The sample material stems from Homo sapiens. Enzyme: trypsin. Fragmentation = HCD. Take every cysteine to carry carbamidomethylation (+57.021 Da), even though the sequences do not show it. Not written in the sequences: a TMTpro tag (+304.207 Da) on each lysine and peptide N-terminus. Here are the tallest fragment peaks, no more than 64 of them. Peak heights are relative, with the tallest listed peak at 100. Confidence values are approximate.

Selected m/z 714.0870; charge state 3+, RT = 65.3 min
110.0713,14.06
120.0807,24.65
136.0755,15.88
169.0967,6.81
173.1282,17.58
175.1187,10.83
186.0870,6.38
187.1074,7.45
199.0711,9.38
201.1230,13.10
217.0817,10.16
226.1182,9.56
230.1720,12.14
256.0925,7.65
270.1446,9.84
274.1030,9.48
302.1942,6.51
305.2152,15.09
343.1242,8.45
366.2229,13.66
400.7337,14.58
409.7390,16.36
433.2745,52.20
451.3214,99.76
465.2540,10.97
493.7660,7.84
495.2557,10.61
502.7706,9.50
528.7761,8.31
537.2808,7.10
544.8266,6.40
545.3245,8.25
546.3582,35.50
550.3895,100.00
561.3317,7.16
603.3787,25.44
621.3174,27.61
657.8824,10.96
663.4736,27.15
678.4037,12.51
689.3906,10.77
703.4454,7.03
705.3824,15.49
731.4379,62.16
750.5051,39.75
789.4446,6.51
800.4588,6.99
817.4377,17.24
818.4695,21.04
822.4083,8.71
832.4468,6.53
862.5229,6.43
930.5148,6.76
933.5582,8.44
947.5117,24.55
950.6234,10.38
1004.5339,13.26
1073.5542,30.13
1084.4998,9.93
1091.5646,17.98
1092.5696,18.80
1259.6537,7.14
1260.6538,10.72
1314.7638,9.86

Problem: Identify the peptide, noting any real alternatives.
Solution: QLGQSEGSVSLSLVK
Match confidence: 0.99

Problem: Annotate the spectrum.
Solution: [(451.3214, "y1"), (550.3895, "y2"), (663.4736, "y3"), (750.5051, "y4"), (950.6234, "y6"), (433.2745, "b1"), (546.3582, "b2"), (603.3787, "b3"), (731.4379, "b4"), (818.4695, "b5"), (947.5117, "b6"), (1004.5339, "b7"), (1091.5646, "b8"), (789.4446, "y13-NH3^2+"), (800.4588, "b5-H2O"), (1073.5542, "b8-H2O"), (1259.6537, "b10-H2O"), (703.4454, "a4"), (169.0967, "int(SV-H2O)"), (173.1282, "int(SL-CO)"), (186.0870, "int(GQ)"), (187.1074, "int(SV)"), (199.0711, "int(SE-H2O)"), (201.1230, "int(SL)"), (217.0817, "int(SE)"), (256.0925, "int(SEG-H2O)"), (274.1030, "int(SEG)"), (305.2152, "intact tag"), (1092.5696, "b8 M+1"), (1260.6538, "b10-H2O M+1")]

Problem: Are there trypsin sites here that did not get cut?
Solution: No, none.

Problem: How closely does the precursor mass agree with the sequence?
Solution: -0.2 ppm, based on a calculated m/z of 714.0872.

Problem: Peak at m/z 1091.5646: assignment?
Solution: The peak at m/z 1091.5646 belongs to b8, i.e. the first 8 residues (QLGQSEGS), charge 1+.